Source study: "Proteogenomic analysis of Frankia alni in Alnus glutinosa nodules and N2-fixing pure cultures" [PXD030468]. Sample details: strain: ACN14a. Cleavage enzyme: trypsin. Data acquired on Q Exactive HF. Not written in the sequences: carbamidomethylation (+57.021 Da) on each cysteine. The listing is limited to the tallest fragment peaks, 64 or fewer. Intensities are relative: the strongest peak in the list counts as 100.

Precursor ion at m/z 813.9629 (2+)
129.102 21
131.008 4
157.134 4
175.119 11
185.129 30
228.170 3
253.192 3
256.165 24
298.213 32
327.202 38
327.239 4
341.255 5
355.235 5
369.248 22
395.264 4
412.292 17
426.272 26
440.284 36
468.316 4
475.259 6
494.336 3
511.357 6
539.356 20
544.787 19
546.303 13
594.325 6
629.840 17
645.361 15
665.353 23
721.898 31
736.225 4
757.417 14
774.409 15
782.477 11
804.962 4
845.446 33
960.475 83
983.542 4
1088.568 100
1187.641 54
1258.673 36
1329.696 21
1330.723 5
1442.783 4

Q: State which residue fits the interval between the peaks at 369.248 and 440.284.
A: Spacing 71.036 -> alanine (A), residue mass 71.037.

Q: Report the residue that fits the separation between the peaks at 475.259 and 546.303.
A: The interval measures 71.044 and matches alanine (A), residue mass 71.037.

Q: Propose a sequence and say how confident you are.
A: LALAAVKDAEVAGATAR (prob. 99%)

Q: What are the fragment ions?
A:
ion	m/z
y1	175.119
y5	475.259
y6	546.303
y7	645.361
y8	774.409
y9	845.446
y10	960.475
y11	1088.568
y11^2	544.787
y12	1187.641
y12^2	594.325
y13	1258.673
y13^2	629.840
y14	1329.696
y14^2	665.353
y15	1442.783
y15^2	721.898
y16^2	757.417
b2	185.129
b3	298.213
b4	369.248
b5	440.284
b6	539.356
b8	782.477
a2	157.134
a4	341.255
a5	412.292
a6	511.357
precursor-H2O^2	804.962
internal-VK	228.170
internal-ALA	256.165
internal-ALAA	327.202
internal-LAAV	355.235

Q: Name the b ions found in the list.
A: b2, b3, b4, b5, b6 and b8.

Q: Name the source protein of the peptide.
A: GatB/YqeY domain-containing protein (FRAAL6545, Q0RBL6), residues 37 to 53.

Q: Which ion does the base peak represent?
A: It is y11 at m/z 1088.568: the last 11 residues (KDAEVAGATAR), charge 1+.

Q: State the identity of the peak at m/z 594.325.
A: m/z 594.325 is assigned as y12^2, that is, the last 12 residues (VKDAEVAGATAR), charge 2+.